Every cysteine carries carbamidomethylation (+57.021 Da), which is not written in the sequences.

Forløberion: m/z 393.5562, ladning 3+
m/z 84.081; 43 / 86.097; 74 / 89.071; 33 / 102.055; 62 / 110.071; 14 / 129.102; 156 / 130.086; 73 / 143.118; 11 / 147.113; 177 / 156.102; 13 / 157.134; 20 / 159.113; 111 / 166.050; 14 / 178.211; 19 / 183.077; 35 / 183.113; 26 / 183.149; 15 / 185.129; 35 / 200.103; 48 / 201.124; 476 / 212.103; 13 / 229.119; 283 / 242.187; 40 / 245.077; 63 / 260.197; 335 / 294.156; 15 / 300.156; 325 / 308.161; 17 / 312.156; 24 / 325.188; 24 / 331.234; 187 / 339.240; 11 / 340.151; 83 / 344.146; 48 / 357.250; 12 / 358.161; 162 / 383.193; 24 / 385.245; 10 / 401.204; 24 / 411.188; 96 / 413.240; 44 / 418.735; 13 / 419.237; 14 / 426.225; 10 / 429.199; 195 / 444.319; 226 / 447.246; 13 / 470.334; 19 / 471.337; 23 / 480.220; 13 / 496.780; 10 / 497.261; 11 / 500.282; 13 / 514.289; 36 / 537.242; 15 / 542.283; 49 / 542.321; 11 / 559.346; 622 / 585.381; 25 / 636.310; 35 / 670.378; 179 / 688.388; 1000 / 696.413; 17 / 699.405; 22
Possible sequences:
1) LSNSAFN(+0.98)ALLK (85%)
Elemental formula: C53H87N13O17; Error: +10.6 ppm; Share of listed intensity explained: 45%; Backbone bonds with an ion: 5 of 10
Marked peaks: 84.081 [imm. K-NH3]; 86.097 [imm. L/I]; 129.102 [y1-H2O]; 130.086 [y1-NH3]; 147.113 [y1]; 183.113 [b2-H2O]; 201.124 [b2]; 242.187 [y2-H2O]; 260.197 [y2]; 300.156 [int. N(+0.98)AL]; 413.240 [int. N(+0.98)ALL]; 444.319 [y4]; 542.321 [y5-NH3]; 559.346 [y5]

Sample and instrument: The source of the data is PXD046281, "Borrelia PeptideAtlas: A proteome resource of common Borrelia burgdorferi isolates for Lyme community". This sample is of Borreliella burgdorferi origin. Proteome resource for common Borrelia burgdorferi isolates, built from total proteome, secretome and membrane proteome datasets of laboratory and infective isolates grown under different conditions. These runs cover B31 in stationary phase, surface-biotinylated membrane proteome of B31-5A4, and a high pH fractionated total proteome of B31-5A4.